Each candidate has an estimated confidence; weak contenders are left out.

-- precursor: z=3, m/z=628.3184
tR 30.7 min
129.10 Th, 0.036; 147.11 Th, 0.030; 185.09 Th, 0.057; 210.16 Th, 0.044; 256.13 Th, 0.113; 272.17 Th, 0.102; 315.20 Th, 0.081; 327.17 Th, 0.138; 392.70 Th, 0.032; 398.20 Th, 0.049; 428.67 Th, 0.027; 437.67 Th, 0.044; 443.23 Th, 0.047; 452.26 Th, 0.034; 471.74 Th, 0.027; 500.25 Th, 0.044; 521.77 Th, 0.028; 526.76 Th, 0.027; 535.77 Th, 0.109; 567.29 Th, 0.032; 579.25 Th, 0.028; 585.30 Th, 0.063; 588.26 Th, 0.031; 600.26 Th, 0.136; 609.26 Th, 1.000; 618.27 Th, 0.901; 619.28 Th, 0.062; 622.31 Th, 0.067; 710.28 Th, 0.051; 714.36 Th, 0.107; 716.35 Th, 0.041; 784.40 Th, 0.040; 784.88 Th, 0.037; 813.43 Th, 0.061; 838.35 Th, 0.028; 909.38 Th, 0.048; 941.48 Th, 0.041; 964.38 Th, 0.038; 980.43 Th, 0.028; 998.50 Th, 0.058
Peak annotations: 147.11 y(1); 315.20 y(3); 452.26 y(4); 567.29 y(5); 714.36 y(6); 813.43 y(7); 941.48 y(9); 998.50 y(10); 784.40 b(7); 392.70 b(7)++; 443.23 b(8)++; 471.74 b(9)++; 500.25 b(10)++; 535.77 b(11)++; 585.30 b(12)++; 716.35 b(14)++; 784.88 b(15)++; 129.10 y(1)-H2O; 526.76 b(11)-H2O++; 622.31 prec-H2O+++
Suggested sequence: KRGPSEETGGAVFDHPAK
Confidence: very high
Chemical formula: C81H127N25O27
Calculated mass: 1881.9333 Da
Backbone bonds with an ion: 10 of 17
Protein: Cyclin-T1 (CCNT1, O60563)
Measured neutral mass: 1881.933 Da
Order not fixed by the main ion series: K1-E7, P16-A17

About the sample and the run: Source organism: Homo sapiens. The sample: material: cultured breast cancer cells. Cleavage enzyme: trypsin. The method of fragmentation was HCD.